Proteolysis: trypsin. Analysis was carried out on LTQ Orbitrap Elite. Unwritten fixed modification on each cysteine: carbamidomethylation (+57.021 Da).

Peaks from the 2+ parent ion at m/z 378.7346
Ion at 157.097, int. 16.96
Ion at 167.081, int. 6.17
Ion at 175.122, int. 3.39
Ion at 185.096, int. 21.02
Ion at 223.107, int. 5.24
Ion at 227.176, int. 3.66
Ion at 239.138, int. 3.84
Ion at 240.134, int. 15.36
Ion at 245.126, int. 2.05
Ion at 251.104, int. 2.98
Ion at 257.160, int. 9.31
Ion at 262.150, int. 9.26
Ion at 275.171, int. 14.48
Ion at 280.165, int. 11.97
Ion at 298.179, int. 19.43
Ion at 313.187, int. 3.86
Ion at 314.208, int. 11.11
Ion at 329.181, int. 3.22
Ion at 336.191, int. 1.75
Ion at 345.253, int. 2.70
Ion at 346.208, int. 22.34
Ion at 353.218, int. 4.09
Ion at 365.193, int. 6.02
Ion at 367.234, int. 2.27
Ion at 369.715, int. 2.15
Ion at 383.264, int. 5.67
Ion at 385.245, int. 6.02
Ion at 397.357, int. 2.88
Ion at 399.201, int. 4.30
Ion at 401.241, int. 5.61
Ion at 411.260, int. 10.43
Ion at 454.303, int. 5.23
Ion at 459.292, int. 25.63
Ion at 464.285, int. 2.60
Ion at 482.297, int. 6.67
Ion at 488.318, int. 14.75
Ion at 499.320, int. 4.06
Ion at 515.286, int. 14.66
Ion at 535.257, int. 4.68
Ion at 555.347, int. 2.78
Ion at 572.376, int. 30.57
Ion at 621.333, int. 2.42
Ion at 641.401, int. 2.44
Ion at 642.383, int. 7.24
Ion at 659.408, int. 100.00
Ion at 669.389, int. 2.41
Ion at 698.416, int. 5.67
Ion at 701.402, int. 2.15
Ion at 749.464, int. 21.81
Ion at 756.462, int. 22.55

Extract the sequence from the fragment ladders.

With m/z 378.7346 and charge 2+, the precursor has a neutral mass of 755.455 Da.

From the C-terminus, the y series, with water plus one proton (19.018) as its origin:
y2 275.171: +256.153 = a gap, perhaps K + Q
y3 346.208: +71.037 = A
y4 459.292: +113.084 = L/I
y5 572.376: +113.084 = L/I
y6 659.408: +87.032 = S
Delta (MH+ - last y): 97.05 = P

b series (read from the N-terminus; start 1.007, a proton):
b ion 298.179: +297.172 = a stretch that the mass alone does not identify
b ion 411.260: +113.081 = L/I
b ion 482.297: +71.037 = A
Delta mass, final b ion to full peptide (MH+ minus water): 256.15 = a gap, perhaps K + Q

These singly charged ions give only part of the sequence: PSLLA[256.153 Da]. Each L may be isoleucine.

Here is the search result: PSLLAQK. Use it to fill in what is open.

256.153 = QK (calculated 256.154)
Peptide mass: 755.454 Da (calculated).

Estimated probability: 0.99
Fragment annotation: 157.10 = a2, 167.08 = b2-H2O, 227.18 = int(LL), 257.16 = y2-H2O, 275.17 = y2, 280.17 = b3-H2O, 298.18 = b3, 313.19 = int(LAQ), 314.21 = int(SLL), 329.18 = y3-NH3, 346.21 = y3, 383.26 = a4, 385.25 = int(SLLA), 411.26 = b4, 454.30 = a5, 459.29 = y4, 464.29 = b5-H2O, 482.30 = b5, 555.35 = y5-NH3, 572.38 = y5, 641.40 = y6-H2O, 642.38 = y6-NH3, 659.41 = y6, 756.46 = precursor